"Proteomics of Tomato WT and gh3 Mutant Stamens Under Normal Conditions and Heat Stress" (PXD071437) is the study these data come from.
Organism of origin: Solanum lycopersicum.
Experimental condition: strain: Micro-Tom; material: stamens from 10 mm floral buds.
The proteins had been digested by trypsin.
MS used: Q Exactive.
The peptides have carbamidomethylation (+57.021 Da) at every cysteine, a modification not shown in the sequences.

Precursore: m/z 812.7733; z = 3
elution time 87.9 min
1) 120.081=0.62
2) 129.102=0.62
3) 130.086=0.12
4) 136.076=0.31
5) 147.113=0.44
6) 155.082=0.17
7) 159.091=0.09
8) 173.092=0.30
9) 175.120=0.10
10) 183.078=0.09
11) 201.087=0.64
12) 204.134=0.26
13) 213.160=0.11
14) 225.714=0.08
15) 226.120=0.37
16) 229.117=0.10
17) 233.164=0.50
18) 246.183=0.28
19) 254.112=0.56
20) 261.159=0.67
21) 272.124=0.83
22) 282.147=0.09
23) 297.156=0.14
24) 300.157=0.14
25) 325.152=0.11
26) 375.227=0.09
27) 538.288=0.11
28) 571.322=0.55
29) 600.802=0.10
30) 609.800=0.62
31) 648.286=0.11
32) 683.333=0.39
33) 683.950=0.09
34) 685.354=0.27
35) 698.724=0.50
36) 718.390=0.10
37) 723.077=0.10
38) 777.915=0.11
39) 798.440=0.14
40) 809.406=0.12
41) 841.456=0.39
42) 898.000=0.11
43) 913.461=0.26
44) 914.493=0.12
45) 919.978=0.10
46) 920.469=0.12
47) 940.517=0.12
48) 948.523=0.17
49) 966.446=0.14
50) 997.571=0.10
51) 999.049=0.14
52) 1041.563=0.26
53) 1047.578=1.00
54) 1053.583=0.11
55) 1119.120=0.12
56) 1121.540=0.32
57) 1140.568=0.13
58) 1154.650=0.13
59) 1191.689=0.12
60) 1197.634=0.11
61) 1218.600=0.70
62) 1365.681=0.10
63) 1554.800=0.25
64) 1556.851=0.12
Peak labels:
mz,ion
147.113,y1 +K
246.183,y2 +V
375.227,y3 +E
538.288,y4 +Y
685.354,y5 +F
798.440,y6 +I
913.461,y7 +D
1041.563,y8 +K
1154.650,y9 +L
841.456,y14(2+)
898.000,y15(2+) +L
948.523,y16(2+) +T
999.049,y17(2+) +T
1047.578,y18(2+) +P
201.087,b2 +EA
272.124,b3 +A
940.517,b10
129.102,y1-18
130.086,y1-17
183.078,b2-18
254.112,b3-18
325.152,b4-18
173.092,a2
213.160,internal VL
229.117,internal DI
282.147,internal PTT-18
300.157,internal PTT
120.081,imm(F)
136.076,imm(Y)
Proposed peptides:
#1 EAAAPTTLKGDQVLKDIFYEVK - firm
Mass error: +1.3 ppm
Explained intensity: 52%
Cleavages seen: 17 of 21
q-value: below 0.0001
Precursor neutral mass: 2435.298 Da
Further peaks fit a co-eluting peptide: FIFPGGGTMFPNGVGK [z=2] - y2 204.134, b2 261.159, y6 571.322, y7 718.390, y12 1121.540, y13 1218.600